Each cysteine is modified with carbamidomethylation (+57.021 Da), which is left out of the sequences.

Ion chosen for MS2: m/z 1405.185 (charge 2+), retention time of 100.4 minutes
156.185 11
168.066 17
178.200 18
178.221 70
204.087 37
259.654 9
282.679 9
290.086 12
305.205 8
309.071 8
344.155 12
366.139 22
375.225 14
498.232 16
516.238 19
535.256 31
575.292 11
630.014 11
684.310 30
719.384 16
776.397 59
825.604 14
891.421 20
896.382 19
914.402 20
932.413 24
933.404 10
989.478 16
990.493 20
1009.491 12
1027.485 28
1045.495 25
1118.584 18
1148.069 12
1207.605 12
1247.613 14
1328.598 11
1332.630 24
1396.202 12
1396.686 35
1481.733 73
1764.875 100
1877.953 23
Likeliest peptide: SGAQATWTELPWPHEKVDGALCVEK, probability 99%
Calculated mass: 2808.3541 Da
Explained intensity: 62%
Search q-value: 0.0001
Neutral mass: 2808.355 Da
Order taken from the database: S1-Q4, A5-T6, W7-E9, P11-W12, P13-H14, A20-L21, V23-K25
Labelled peaks: 375.225 [y3] | 535.256 [y4] | 719.384 [y6] | 776.397 [y7] | 891.421 [y8] | 990.493 [y9] | 1118.584 [y10] | 1247.613 [y11] | 1481.733 [y13] | 1764.875 [y15] | 1877.953 [y16] | 344.155 [b4] | 516.238 [b6] | 932.413 [b9] | 1045.495 [b10] | 498.232 [b6-H2O] | 684.310 [b7-H2O] | 914.402 [b9-H2O] | 1027.485 [b10-H2O] | 1396.202 [parent-H2O++] | 1396.686 [parent-NH3++]

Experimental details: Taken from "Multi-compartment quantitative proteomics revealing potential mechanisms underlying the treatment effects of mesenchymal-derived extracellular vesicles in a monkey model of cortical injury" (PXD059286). Organism of origin: Macaca mulatta. Sample conditions: material: depleted plasma; health: cortical injury of primary motor cortex; time: 14 days after injury (before second infusion). The proteins underwent trypsin digestion. Run on Orbitrap Fusion Lumos, fragmented with HCD.